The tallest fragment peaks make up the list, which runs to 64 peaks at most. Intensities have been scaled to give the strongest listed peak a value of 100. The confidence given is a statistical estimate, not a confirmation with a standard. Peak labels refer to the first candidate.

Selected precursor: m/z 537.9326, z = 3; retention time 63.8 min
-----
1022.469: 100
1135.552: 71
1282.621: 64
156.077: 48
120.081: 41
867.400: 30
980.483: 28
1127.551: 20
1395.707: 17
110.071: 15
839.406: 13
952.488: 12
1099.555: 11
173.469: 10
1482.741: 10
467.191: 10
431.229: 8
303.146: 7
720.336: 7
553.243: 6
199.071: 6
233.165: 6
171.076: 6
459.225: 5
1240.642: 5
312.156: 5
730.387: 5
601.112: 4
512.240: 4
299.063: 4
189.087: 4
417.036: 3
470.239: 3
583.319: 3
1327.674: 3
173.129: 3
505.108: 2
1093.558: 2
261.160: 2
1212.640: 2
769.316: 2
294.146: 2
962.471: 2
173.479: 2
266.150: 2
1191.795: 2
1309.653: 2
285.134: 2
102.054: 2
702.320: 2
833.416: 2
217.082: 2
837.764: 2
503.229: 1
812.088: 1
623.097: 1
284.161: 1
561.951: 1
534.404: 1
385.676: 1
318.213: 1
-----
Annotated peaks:
- a1, 102.054
- H immonium, 110.071
- F immonium, 120.081
- y1, 156.077
- a2, 189.087
- b2-H2O, 199.071
- b2, 217.082
- internal LF-CO, 233.165
- internal LF, 261.160
- y2-H2O, 285.134
- y2, 303.146
- b3-H2O, 312.156
- b4-H2O, 459.225
- internal PRTD, 470.239
- y8-NH3++, 503.229
- y4, 553.243
- internal PRTDYS, 720.336
- y6, 769.316
- y8, 1022.469
- y9, 1135.552
- y10, 1282.621
- b11, 1309.653
- y11, 1395.707
- y12, 1482.741
Candidate peptides:
#1 ESLFLPRTDYSFH | firm
Theoretical neutral mass: 1610.7729 Da
Precursor mass error: +1.9 ppm
Explained intensity: 67%
Bonds covered: 9 of 12
From protein: HLA class II histocompatibility antigen, DP alpha 1 chain (HLA-DPA1, P20036)
Taxon: Homo sapiens
Stretches of unproven order: P6-R7, T8-D9, Y10-S11

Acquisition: The sample was taken from Homo sapiens. Peptides presented by HLA-DQ8 were immunopurified from one EBV-transformed B lymphoblastoid cell line to identify linear, spliced and modified peptides. The design is a single sample split into HPLC fractions, with no comparison between conditions. The sample: material: B lymphoblastoid cells (EBV-transformed), HLA-DQ8 immunopurified peptides; extract: anti-HLA-DQ immunoaffinity, acid elution. Was there a digestion step? No, the peptides were measured without protease treatment. Instrument | Orbitrap Fusion.